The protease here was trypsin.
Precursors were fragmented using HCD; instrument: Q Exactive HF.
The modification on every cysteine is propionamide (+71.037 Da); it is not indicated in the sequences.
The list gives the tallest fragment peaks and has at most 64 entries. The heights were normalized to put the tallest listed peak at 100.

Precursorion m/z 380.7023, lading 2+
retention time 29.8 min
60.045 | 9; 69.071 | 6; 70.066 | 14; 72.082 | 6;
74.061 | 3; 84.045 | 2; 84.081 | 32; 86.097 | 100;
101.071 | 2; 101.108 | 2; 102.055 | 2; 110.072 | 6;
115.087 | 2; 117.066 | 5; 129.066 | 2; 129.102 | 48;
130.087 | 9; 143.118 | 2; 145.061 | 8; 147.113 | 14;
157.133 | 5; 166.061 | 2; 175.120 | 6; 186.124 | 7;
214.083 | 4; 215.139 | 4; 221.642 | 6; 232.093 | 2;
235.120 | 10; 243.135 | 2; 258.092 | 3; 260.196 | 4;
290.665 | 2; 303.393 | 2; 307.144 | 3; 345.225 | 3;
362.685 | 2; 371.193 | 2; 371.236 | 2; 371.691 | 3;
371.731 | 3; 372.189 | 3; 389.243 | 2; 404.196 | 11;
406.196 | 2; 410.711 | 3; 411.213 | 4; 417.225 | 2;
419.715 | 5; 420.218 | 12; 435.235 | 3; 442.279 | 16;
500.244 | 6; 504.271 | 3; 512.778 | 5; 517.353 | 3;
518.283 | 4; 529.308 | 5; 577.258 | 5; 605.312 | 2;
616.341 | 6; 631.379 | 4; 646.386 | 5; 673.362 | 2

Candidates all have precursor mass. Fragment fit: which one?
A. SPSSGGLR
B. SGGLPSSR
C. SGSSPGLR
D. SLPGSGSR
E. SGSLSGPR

C

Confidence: 99%
Fragment annotation: 60.045 = a1 | 70.066 = imm. P | 86.097 = imm. L/I | 117.066 = a2 | 145.061 = b2 | 175.120 = y1 | 214.083 = b3-H2O | 221.642 = y4^2 | 232.093 = b3 | 345.225 = y3 | 372.189 = precursor-NH3^2 | 442.279 = y4 | 529.308 = y5 | 616.341 = y6 | 673.362 = y7